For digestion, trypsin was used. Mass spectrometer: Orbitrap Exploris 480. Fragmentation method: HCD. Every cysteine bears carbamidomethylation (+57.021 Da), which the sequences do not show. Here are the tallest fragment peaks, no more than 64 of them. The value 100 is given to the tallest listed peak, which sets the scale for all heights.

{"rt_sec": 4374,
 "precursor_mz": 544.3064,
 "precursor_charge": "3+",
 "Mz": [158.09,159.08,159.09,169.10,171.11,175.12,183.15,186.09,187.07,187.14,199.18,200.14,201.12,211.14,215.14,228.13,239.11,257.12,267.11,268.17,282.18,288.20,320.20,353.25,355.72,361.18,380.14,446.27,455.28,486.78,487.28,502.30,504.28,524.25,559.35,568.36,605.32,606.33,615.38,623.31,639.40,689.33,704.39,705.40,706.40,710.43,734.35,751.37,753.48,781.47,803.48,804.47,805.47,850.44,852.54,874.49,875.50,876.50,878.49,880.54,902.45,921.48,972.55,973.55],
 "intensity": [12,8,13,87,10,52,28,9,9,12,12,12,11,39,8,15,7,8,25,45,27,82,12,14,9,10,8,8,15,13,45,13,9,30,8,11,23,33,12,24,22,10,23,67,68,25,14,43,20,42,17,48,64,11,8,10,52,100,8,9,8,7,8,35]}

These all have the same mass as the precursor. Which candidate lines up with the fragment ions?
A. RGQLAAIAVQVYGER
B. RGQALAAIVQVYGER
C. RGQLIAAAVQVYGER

It's C: RGQLIAAAVQVYGER.

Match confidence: 99%
Labelled peaks: {"y(1)+": 175.12, "y(6)+": 751.37, "b(8)+": 781.47, "y(4)+": 524.25, "b(7)+": 710.43, "y(5)+": 623.31, "b(6)+": 639.40, "a(8)+": 753.48, "b(4)+": 455.28, "y(6)-NH3+": 734.35, "b(6)++": 320.20, "y(1)-NH3+": 158.09, "y(7)+": 850.44, "b(5)+": 568.36, "y(3)+": 361.18, "b(7)++": 355.72, "b(9)+": 880.54, "a(9)+": 852.54, "y(8)+": 921.48}
Likely co-fragmented peptide: LPAVVTTDLR (2+), giving b(2)+ 211.14, b(3)+ 282.18, y(2)+ 288.20, y(4)+ 504.28, y(5)+ 605.32, y(6)+ 704.39